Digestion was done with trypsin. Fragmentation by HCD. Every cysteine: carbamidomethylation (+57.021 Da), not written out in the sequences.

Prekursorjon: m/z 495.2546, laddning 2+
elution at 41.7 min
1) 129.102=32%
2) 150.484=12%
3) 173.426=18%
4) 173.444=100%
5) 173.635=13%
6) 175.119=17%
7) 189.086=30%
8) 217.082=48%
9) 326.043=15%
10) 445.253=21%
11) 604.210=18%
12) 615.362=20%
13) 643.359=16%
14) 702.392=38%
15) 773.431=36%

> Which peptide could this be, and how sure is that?
SEASGLAGAAR - near certain, 98%

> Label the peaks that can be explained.
175.12	y1
189.09	a2
217.08	b2
445.25	y5
615.36	y7
702.39	y8
773.43	y9

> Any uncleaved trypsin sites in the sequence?
No missed sites.

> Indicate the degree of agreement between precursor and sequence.
The error is +0.9 ppm relative to the theoretical m/z of 495.2542.

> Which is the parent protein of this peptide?
Centlein (Cntln, A2AM05), residues 36 to 46.